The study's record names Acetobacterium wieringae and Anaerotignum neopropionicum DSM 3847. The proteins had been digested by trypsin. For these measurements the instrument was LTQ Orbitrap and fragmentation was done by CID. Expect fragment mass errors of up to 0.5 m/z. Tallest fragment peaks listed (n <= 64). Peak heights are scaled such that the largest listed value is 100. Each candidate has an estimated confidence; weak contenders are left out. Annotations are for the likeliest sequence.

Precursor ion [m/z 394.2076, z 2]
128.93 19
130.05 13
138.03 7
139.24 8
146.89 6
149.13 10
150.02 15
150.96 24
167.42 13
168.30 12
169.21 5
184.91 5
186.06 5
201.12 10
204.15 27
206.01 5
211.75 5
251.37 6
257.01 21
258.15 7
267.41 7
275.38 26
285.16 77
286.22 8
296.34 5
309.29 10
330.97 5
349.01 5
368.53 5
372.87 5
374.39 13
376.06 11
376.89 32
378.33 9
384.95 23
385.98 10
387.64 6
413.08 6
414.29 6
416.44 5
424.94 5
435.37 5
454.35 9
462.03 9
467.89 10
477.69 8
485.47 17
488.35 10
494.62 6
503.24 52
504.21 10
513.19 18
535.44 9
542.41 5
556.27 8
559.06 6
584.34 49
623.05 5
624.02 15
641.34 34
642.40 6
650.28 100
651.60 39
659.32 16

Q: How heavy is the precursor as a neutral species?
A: Neutral mass: 786.401 Da; formula: (m/z − 1.00728) × 2.

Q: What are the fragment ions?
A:
- y2-H2O, 186.06
- y2, 204.15
- y3, 275.38
- b2, 285.16
- y4, 374.39
- b3, 414.29
- y5, 503.24
- y5 isotope, 504.21
- b4, 513.19
- b5, 584.34
- b6, 641.34
- b6 isotope, 642.40
- y6, 650.28

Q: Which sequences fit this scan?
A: HFEVAGK
Certainty: almost certain

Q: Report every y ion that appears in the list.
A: y2, y3, y4, y5 and y6.

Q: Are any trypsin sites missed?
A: None.

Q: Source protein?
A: Rubrerythrin family protein (LNN31_17520, A0ABY6HDF2, Acetobacterium wieringae), residues 57 to 63; number of other genes with the same peptide: 1.

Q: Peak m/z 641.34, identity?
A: Ion b6 is the peak at m/z 641.34: the first 6 residues (HFEVAG), charge 1+.